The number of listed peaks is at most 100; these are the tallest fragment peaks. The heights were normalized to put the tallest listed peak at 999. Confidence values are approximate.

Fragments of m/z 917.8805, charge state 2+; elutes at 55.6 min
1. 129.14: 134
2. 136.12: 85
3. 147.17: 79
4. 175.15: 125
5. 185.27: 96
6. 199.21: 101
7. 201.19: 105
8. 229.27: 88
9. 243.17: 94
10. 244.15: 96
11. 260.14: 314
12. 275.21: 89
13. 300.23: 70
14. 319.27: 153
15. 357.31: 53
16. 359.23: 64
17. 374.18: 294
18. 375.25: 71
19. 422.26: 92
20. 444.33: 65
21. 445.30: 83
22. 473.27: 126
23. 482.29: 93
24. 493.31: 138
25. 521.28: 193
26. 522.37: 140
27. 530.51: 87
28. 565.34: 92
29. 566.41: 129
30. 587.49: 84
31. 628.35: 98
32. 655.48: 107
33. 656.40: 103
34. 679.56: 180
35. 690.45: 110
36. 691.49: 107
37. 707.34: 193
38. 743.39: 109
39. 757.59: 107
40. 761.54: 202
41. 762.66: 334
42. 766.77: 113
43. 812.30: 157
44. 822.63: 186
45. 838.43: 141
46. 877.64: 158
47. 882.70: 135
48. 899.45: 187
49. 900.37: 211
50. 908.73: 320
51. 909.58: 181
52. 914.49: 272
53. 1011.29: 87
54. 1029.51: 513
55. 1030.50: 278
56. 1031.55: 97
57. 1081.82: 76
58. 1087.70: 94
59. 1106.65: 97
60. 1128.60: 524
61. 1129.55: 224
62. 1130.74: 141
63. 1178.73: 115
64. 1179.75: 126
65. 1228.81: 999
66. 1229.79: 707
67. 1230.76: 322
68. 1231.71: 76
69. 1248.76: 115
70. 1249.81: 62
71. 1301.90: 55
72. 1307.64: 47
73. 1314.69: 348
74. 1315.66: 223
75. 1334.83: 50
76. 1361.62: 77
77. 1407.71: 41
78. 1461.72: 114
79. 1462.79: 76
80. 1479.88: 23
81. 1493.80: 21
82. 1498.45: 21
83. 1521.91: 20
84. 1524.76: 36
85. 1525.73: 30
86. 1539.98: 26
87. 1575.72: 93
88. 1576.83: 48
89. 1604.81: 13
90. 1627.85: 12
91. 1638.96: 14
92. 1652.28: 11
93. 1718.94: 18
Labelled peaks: {"y1-H2O": 129.14, "Y immonium": 136.12, "y1": 147.17, "b2-NH3": 243.17, "y2-H2O": 244.15, "b2": 260.14, "y3": 319.27, "b3-NH3": 357.31, "b3": 374.18, "b3 isotope": 375.25, "y4": 482.29, "a4": 493.31, "b4": 521.28, "y5-NH3": 566.41, "b5-NH3": 690.45, "b5": 707.34, "y6": 743.39, "p-H2O++": 908.73, "y8": 914.49, "y9": 1029.51, "y9 isotope": 1030.50, "y10": 1128.60, "y10 isotope": 1129.55, "y11": 1314.69, "y11 isotope": 1315.66, "y12": 1461.72, "y12 isotope": 1462.79, "y13": 1575.72, "y13 isotope": 1576.83}
Shortlist:
1. VC(+57.02)NFWVDGNC(+57.02)TYGDK [very strong, 99%]
Modified residues: carbamidomethylation on C2 and carbamidomethylation on C10; Formula: C79H111N21O26S2; Monoisotopic mass: 1833.7451 Da; Mass error: +0.8 ppm; Share of listed intensity explained: 41%; Measured neutral mass: 1833.746 Da; Stretches of unproven order: V1-C2, G8-N9, C10-T11, G13-D14

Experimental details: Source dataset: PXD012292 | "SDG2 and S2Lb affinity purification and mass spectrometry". The sample derives from Arabidopsis thaliana. Digestion: trypsin. Which instrument? Orbitrap Fusion. Fragment m/z values are accurate only to about 0.5.